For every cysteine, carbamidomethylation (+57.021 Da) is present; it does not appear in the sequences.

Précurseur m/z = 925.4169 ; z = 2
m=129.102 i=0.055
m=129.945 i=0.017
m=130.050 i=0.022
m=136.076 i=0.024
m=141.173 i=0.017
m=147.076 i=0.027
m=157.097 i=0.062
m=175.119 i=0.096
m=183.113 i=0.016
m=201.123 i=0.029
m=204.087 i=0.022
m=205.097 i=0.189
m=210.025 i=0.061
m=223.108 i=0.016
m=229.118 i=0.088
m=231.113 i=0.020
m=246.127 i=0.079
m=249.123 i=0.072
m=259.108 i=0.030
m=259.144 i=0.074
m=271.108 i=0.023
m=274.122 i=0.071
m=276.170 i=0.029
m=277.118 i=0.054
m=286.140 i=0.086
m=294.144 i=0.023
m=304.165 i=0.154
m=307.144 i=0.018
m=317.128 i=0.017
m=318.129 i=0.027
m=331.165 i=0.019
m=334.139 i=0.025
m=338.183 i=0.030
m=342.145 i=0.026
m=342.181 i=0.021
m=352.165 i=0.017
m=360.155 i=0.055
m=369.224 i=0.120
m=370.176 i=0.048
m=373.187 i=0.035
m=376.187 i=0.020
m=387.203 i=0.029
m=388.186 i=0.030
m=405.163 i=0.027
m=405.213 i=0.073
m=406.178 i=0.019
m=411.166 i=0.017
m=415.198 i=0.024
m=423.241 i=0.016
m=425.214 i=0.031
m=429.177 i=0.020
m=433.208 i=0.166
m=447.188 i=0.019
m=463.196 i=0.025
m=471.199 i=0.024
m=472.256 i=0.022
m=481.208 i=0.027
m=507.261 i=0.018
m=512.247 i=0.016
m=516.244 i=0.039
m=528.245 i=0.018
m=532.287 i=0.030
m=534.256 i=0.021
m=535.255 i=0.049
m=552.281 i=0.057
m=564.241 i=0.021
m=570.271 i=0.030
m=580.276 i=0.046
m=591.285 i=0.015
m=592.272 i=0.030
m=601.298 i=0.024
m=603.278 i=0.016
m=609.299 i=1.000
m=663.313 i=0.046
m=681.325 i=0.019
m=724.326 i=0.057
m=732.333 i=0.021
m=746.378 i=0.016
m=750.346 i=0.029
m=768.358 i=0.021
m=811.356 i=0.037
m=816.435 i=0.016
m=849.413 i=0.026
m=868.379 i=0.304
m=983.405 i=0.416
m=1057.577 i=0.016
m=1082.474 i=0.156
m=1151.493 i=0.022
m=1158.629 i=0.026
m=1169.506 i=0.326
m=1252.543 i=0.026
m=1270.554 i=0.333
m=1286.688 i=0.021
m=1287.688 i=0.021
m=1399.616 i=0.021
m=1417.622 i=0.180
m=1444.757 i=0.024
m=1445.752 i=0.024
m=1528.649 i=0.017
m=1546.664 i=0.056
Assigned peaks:
129.102  internal-GV-CO
136.076  imm(Y)
157.097  internal-GV
175.119  y1
201.123  internal-VE-CO
205.097  b2
229.118  internal-VE
231.113  internal-FT-H2O
249.123  internal-FT
259.108  internal-EF-H2O
276.170  a3
277.118  internal-EF
286.140  internal-GVE
304.165  b3
338.183  y2
376.187  internal-VEF
405.213  a4
415.198  b4-H2O
425.214  y3
433.208  b4
512.247  y4
552.281  a5
580.276  b5
591.285  y5-H2O
592.272  y5-NH3
609.299  y5
663.313  b6-H2O
681.325  b6
724.326  y6
750.346  b7-H2O
768.358  b7
811.356  y7
849.413  b8-H2O
868.379  y8
983.405  y9
1082.474  y10
1151.493  y11-H2O
1169.506  y11
1252.543  y12-H2O
1270.554  y12
1399.616  y13-H2O
1417.622  y13
1528.649  y14-H2O
1546.664  y14
Proposed peptides: {"FGVEFTSVDGSDPSSYR": 0.99}
Mods: none
Elemental formula: C81H116N20O30
Error: +1.4 ppm
Matched intensity: 74%
Cleavages seen: 15 of 16
Stretches of unproven order: F1-G2
Likely also present: CLMSAQTQLNGLYPPR (2+), giving b2 274.122, y3 369.224, b3 405.163, y4 532.287, y7 816.435, y9 1057.577, y10 1158.629, y11 1286.688, y13 1444.757

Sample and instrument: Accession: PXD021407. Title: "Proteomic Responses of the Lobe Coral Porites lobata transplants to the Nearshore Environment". Sample source (organism): Porites lobata. Sample details: material: coral fragment; extract: host S9 post-mitochondrial protein fraction, tryptic digest. Enzyme: trypsin. For these measurements the instrument was Q Exactive and fragmentation was done by HCD.